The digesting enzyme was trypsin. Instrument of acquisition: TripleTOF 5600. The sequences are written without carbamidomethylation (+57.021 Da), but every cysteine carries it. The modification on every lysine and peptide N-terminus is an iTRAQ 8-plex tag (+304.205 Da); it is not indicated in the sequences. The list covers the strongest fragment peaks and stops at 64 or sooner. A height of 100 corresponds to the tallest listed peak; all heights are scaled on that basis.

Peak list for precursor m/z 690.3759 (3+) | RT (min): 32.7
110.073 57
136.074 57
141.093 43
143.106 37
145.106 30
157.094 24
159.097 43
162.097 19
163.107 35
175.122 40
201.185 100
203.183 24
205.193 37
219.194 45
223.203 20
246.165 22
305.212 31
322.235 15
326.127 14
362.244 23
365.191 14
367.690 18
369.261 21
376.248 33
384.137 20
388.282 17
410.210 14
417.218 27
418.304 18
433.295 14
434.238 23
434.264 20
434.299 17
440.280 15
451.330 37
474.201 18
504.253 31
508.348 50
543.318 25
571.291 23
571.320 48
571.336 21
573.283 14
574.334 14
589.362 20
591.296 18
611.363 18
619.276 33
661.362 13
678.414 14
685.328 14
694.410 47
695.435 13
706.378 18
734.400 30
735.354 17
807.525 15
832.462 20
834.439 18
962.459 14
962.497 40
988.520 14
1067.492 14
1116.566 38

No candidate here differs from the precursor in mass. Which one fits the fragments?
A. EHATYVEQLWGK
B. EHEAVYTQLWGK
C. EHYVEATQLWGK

C. b and y ions with a match: 4 for A, 4 for B and 7 for C.

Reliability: very strong, 98%
Ions assigned:
m/z 451.330: y1 +K
m/z 508.348: y2 +G
m/z 694.410: y3 +W
m/z 807.525: y4 +L
m/z 434.264: b1 +E
m/z 571.320: b2 +H
m/z 367.690: b3++ +Y
m/z 417.218: b4++ +V
m/z 962.497: b5 +E
m/z 434.299: y1-NH3
m/z 246.165: y2-NH3++
m/z 1116.566: b7-H2O
m/z 543.318: a2
m/z 706.378: a3
m/z 110.073: H immonium
m/z 136.074: Y immonium